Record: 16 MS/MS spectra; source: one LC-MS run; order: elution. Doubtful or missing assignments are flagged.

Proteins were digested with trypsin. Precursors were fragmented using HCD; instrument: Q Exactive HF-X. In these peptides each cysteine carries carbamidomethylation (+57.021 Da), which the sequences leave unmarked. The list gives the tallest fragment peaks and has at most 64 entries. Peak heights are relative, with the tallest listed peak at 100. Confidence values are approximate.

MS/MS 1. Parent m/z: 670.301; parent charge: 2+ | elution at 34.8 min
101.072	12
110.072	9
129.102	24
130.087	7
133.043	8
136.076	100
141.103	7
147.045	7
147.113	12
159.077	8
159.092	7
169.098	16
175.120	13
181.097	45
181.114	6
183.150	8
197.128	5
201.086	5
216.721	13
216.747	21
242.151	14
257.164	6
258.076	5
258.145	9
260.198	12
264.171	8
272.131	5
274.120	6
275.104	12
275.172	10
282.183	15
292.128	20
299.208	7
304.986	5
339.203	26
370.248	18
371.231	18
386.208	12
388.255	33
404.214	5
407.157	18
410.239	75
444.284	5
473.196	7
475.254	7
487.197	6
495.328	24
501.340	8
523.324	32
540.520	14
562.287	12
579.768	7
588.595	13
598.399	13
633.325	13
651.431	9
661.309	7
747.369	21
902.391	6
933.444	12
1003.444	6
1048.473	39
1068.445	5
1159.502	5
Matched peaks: no ion series assigned
Likeliest peptide: unidentified

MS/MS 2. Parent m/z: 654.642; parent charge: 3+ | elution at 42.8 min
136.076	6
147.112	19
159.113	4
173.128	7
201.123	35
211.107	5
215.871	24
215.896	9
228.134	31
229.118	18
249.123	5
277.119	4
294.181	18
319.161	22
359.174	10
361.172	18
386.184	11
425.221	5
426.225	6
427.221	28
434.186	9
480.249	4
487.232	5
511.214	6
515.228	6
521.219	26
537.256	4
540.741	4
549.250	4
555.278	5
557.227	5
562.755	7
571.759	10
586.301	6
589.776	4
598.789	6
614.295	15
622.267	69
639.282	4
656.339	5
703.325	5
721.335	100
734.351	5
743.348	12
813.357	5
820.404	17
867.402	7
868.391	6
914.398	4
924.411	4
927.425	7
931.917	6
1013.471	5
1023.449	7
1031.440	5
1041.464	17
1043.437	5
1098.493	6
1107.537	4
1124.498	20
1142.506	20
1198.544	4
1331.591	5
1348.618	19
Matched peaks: no ion series assigned
Likeliest peptide: unknown

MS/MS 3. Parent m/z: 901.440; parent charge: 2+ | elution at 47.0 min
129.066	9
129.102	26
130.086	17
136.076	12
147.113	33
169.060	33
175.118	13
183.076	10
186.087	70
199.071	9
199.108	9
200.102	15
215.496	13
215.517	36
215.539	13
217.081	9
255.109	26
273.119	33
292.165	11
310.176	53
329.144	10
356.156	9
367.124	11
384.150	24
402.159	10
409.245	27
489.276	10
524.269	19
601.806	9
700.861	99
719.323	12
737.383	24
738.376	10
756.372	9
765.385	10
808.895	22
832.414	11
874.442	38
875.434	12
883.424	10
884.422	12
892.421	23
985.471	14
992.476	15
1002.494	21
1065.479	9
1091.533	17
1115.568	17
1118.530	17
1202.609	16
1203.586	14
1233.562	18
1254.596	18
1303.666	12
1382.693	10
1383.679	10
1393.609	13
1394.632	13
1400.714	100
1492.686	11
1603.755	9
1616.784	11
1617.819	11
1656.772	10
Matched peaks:
147.113 y1 +K
310.176 y2 +Y
409.245 y3 +V
524.269 y4 +D
737.383 y6 +NV
874.442 y7 +H
1002.494 y8 +Q
1115.568 y9 +L
1202.609 y10 +S
601.806 y10++
1303.666 y11 +T
1400.714 y12 +P
700.861 y12++
765.385 y13++ +E
1616.784 y14 +S
808.895 y14++
186.087 b2 +GQ
273.119 b3 +S
402.159 b4 +E
1065.479 b10
1393.609 b13 +NVD
1492.686 b14 +V
129.102 y1-H2O
130.086 y1-NH3
292.165 y2-H2O
985.471 y8-NH3
1382.693 y12-H2O
1383.679 y12-NH3
756.372 y13-H2O++
169.060 b2-NH3
255.109 b3-H2O
384.150 b4-H2O
892.421 precursor-H2O++
199.071 int(SE-H2O)
199.108 int(PT)
217.081 int(SE)
329.144 int(NVD)
136.076 imm(Y)
Likeliest peptide: GQSEPTSLQHNVDVYK
ID confidence: 99%
Modifications: none | Formula: C77H120N22O28 | Order not shown by the fragments: G1-Q2, N11-V12

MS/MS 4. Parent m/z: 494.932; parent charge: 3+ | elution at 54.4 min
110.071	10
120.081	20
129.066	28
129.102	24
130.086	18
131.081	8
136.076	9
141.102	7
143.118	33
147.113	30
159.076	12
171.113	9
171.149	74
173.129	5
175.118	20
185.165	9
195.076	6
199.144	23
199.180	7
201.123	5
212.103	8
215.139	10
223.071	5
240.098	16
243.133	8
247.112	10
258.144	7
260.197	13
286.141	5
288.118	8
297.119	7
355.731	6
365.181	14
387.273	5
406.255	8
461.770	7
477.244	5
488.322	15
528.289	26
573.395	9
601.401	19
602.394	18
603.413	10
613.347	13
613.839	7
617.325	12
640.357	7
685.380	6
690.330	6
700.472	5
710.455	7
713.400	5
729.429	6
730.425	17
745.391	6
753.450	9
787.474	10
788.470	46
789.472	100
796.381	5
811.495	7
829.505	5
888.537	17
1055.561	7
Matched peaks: no ion series assigned
Likeliest peptide: none found

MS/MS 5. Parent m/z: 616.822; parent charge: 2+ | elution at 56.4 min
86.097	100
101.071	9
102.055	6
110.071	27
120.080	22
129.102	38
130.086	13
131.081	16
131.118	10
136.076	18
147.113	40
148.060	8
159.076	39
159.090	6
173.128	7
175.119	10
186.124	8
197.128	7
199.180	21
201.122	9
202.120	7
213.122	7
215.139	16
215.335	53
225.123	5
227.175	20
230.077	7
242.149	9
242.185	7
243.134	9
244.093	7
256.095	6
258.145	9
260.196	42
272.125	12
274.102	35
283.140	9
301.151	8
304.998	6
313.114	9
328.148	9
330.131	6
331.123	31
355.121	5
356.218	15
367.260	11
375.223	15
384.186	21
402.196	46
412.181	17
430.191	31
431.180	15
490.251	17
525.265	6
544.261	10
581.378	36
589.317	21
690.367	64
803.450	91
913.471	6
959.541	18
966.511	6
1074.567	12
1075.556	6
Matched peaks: no ion series assigned
Likeliest peptide: none found

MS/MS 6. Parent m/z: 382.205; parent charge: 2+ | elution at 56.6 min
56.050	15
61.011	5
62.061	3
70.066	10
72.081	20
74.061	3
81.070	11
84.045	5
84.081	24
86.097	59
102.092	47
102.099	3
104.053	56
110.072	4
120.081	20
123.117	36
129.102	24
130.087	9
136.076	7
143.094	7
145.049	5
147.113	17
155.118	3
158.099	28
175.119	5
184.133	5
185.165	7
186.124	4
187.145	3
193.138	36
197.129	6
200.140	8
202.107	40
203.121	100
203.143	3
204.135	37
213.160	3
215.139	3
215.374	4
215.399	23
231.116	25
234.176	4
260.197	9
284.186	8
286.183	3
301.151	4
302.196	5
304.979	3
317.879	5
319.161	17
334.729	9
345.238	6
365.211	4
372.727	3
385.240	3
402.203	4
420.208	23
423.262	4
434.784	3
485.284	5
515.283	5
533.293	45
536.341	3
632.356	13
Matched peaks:
147.113 y1 +K
204.135 y2 +G
319.161 y3 +D
420.208 y4 +T
533.293 y5 +I
632.356 y6 +V
231.116 b2 +MV
129.102 y1-H2O
130.087 y1-NH3
186.124 y2-H2O
301.151 y3-H2O
515.283 y5-H2O
203.121 a2
185.165 int(VI-CO)
187.145 int(IT-CO)
197.129 int(IT-H2O)
213.160 int(VI)
215.139 int(IT)
72.081 imm(V)
74.061 imm(T)
84.081 imm(K-NH3)
86.097 imm(L/I)
104.053 imm(M)
Likeliest peptide: MVITDGK
ID confidence: 99%
Modifications: none | Formula: C32H58N8O11S | Order not shown by the fragments: none

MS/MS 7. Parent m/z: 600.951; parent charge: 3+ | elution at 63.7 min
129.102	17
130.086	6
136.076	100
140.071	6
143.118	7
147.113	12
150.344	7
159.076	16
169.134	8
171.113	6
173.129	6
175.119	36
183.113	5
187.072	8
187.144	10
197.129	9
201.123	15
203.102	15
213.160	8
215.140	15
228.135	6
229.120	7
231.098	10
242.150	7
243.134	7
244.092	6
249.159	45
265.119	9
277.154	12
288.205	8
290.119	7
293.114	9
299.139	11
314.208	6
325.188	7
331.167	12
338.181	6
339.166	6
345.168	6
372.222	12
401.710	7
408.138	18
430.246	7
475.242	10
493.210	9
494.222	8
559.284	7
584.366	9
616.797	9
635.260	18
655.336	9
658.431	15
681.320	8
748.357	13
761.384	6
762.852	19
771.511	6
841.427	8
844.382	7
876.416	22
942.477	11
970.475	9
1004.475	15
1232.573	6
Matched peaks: no ion series assigned
Likeliest peptide: no peptide assigned

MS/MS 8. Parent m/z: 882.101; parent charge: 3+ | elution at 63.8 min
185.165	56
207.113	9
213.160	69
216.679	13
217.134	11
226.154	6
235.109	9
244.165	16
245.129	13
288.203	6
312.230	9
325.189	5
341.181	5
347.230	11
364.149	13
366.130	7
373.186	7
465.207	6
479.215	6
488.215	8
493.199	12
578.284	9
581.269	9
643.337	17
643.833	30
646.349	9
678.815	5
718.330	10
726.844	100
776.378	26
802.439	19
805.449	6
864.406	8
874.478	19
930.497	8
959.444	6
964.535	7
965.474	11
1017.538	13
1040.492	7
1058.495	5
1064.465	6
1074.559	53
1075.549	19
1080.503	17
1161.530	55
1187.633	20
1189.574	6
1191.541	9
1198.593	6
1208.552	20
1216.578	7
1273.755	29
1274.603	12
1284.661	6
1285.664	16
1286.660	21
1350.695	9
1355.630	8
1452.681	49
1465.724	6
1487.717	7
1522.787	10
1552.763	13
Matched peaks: no ion series assigned
Likeliest peptide: no confident match

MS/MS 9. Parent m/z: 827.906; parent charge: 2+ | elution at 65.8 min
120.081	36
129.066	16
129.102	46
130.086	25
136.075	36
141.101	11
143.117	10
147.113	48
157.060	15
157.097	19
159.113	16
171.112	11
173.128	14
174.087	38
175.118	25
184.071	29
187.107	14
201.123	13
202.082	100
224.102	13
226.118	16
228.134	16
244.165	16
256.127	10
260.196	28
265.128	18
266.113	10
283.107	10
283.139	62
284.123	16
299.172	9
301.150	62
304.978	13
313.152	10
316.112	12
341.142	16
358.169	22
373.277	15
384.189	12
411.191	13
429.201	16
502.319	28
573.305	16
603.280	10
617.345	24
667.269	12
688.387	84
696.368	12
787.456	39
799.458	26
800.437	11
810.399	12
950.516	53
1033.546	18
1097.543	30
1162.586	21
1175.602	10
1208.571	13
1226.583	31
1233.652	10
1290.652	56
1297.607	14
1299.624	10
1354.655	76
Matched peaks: no ion series assigned
Likeliest peptide: unassigned

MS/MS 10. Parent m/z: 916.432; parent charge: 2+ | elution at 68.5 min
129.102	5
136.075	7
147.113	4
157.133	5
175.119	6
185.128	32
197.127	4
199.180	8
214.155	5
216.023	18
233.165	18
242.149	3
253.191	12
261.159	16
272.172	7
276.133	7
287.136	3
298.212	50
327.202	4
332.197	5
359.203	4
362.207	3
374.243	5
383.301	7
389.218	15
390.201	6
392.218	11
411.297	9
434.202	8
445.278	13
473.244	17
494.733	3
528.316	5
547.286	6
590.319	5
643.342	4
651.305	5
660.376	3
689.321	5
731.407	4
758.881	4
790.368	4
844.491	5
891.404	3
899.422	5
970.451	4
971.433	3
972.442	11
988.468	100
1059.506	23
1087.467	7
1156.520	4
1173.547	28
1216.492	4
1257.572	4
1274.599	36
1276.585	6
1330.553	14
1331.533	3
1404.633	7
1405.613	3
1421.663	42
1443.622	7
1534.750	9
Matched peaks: no ion series assigned
Likeliest peptide: not identified

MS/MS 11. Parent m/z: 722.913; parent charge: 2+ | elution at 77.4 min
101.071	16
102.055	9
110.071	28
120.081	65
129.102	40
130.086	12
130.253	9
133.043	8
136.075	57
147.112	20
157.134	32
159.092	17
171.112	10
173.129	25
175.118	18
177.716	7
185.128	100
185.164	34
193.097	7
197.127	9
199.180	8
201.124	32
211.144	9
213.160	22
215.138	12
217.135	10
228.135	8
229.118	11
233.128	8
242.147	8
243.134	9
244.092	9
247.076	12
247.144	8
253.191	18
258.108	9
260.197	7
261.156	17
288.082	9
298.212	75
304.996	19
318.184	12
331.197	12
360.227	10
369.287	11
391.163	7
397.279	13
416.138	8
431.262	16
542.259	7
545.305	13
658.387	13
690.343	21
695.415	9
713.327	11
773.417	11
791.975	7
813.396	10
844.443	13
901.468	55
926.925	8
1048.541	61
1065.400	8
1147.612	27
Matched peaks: no ion series assigned
Likeliest peptide: not identified

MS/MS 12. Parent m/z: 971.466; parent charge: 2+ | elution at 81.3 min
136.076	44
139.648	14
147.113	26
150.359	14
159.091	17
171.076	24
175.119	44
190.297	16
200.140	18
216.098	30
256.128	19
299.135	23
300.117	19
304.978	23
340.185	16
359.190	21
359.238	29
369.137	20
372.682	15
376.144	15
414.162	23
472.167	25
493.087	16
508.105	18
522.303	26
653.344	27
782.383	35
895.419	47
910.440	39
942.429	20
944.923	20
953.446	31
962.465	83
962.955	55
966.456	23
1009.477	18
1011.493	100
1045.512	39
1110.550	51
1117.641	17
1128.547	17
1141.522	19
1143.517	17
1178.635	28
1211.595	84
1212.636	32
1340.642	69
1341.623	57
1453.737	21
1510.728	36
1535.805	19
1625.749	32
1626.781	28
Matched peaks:
175.119 y1 +R
359.238 y3 +AL
522.303 y4 +Y
653.344 y5 +M
782.383 y6 +E
910.440 y7 +Q
1011.493 y8 +T
1110.550 y9 +V
1211.595 y10 +T
1340.642 y11 +E
1453.737 y12 +L
1510.728 y13 +G
216.098 b2 +QS
299.135 b3-H2O
300.117 b3-NH3
414.162 b4-H2O
472.167 b5-NH3
1143.517 b11-NH3
962.465 precursor-H2O++
962.955 precursor-NH3++
136.076 imm(Y)
Likeliest peptide: QSTN[Deamidated]GLETVTQEMYALR
ID confidence: 90%
Modifications: deamidation on N4 | Formula: C81H132N22O31S | Order not shown by the fragments: Q1-S2, T3-N4, A15-L16

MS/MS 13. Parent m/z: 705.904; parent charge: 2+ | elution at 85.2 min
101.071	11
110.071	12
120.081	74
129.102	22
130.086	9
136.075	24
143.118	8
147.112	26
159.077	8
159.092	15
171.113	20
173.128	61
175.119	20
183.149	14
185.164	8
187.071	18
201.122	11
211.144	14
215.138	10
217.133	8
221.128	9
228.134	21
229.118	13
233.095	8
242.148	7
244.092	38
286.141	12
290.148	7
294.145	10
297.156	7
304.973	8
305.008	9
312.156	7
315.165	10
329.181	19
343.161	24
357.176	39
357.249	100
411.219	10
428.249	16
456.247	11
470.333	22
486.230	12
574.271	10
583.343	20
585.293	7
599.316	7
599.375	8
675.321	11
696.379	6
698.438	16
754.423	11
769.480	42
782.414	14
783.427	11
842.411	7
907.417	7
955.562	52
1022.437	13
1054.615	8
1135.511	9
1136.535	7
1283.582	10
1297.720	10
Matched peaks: no ion series assigned
Likeliest peptide: no peptide assigned

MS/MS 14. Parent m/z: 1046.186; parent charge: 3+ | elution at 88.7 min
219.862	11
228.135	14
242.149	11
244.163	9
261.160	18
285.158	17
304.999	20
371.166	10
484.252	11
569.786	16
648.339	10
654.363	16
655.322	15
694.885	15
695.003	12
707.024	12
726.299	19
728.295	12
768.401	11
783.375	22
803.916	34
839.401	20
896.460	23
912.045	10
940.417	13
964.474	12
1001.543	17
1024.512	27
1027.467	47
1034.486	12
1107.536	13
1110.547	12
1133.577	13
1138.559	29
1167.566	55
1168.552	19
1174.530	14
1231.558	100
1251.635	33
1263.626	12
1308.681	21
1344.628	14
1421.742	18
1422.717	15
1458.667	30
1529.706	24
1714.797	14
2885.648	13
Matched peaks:
726.299 y6
940.417 y8 +TL
1027.467 y9 +S
1174.530 y10 +F
1231.558 y11 +G
1344.628 y12 +I
1458.667 y13 +N
1529.706 y14 +A
1714.797 y16 +NA
655.322 b5
783.375 b6 +Q
896.460 b7 +L
1024.512 b8 +Q
1138.559 b9 +N
569.786 b9++
1251.635 b10 +I
1308.681 b11 +G
1421.742 b12 +I
768.401 b13++ +N
803.916 b14++ +A
1168.552 y22-NH3++
228.135 int(NI)
242.149 int(LQ)
371.166 int(NAAN)
484.252 int(QLQN)
Likeliest peptide: FQEHLQLQNIGINAANIGFSTLTM[Oxidation]ESDK with an M+1 precursor
ID confidence: 99%
Modifications: oxidation on M24 | Formula: C136H215N37O46S | Order not shown by the fragments: F1-L5, T21-L22, T23-K28

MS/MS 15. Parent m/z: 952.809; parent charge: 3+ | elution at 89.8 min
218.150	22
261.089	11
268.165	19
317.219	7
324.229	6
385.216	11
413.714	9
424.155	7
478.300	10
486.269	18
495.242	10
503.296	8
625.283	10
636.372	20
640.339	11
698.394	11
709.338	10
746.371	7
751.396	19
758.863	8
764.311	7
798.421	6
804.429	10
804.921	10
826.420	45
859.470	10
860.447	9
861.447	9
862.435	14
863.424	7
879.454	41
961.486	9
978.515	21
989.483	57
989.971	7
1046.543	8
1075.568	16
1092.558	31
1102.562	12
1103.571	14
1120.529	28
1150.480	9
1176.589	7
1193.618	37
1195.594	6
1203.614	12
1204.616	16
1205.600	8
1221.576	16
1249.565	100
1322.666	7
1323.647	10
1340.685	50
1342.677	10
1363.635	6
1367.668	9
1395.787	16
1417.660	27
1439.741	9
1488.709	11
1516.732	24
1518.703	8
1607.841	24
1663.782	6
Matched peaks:
218.150 y2 +AK
478.300 y4 +FI
636.372 y6 +GT
751.396 y7 +D
879.454 y8 +Q
978.515 y9 +V
1092.558 y10 +N
1193.618 y11 +T
1340.685 y12 +F
1439.741 y13 +V
1607.841 y15 +PA
804.429 y15++
385.216 b3 +RVD[Methyl]
486.269 b4 +T
640.339 b6 +PG
826.420 b7 +W
413.714 b7++
989.483 b8 +Y
495.242 b8++
1120.529 b9 +M
1249.565 b10 +E
625.283 b10++
1417.660 b12 +PA
709.338 b12++
1516.732 b13 +V
758.863 b13++
1663.782 b14 +F
861.447 y8-H2O
862.435 y8-NH3
961.486 y9-NH3
1176.589 y11-NH3
1322.666 y12-H2O
1323.647 y12-NH3
860.447 y16-NH3++
798.421 a7
1221.576 a10
261.089 int(ME)
268.165 int(PAV)
424.155 int(YME)
764.311 int(PGWYME)
Likeliest peptide: RVD[Methyl]TPGWYMEPAVFTNVQDGTFIAK
ID confidence: 55%
Other possibilities: R[Methyl]VDTPGWYMEPAVFTNVQDGTFIAK, probability 35%
These differ only in where the modification sits.

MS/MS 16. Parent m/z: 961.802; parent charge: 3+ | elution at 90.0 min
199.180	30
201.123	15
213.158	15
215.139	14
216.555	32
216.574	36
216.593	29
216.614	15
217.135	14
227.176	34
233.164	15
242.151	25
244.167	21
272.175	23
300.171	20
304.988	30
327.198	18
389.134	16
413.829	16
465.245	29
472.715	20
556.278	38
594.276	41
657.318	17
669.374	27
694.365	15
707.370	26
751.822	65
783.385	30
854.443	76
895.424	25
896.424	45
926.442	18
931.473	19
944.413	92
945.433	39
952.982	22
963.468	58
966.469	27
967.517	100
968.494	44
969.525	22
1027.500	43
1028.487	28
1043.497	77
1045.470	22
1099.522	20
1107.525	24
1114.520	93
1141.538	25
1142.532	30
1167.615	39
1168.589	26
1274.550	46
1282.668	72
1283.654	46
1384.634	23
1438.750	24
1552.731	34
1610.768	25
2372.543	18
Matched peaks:
465.245 y4
707.370 y6 +LE
854.443 y7 +F
967.517 y8 +L
1282.668 y11 +DSI
1438.750 y13 +GV
556.278 b5
669.374 b6 +I
944.413 b8 +CD
472.715 b8++
1043.497 b9 +V
1114.520 b10 +A
1274.550 b11 +C
751.822 b14++ +GNG
Likeliest peptide: RGVQN[Deamidated]ICDVACGNGVDSILFLENGFK
ID confidence: 70%
Other possibilities: RGVQ[Deamidated]NICDVACGNGVDSILFLENGFK, probability 30%
These differ only in where the modification sits.